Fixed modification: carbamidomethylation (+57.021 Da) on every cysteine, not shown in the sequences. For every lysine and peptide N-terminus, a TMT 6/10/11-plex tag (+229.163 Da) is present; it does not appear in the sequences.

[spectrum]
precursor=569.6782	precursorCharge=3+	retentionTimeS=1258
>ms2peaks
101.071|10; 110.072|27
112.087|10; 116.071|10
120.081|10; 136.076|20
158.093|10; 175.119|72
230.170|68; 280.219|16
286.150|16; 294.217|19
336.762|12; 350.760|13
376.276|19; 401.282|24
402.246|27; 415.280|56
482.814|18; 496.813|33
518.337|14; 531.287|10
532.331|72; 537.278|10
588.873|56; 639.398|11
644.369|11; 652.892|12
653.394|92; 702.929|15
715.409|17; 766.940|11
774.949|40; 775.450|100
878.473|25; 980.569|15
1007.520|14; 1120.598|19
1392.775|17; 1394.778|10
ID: KLEYALEVQR
Reliability: near certain
Calculated monoisotopic mass: 1706.0133 Da
Mass error: -0.3 ppm
Bond coverage: 9 of 9
Protein match: Centromere protein U (CENPU, Q2Z1W2)
Species: Gallus gallus
Residues whose order the peaks leave open: none
Ions assigned:
101.07,Imm-Q
112.09,Imm-R-NH3
136.08,Imm-Y
158.09,y1-NH3
175.12,y1
230.17,whole tag
286.15,y2-NH3
294.22,b1++
350.76,b2++
402.25,y3
415.28,b3++
496.81,b4++
531.29,y4
532.33,b5++
588.87,b6++
644.37,y5
653.39,b7++
702.93,b8++
715.41,y6
878.47,y7
1007.52,y8
1120.60,y9

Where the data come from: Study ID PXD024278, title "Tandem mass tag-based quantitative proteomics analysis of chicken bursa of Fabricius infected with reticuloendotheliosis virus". The sample derives from Gallus gallus. Sample details: strain: specific-pathogen-free chicken; material: bursa of Fabricius; fraction: 5. Protein cleavage by trypsin. Mass spectrometer: Q Exactive Plus. Fragmentation method: HCD.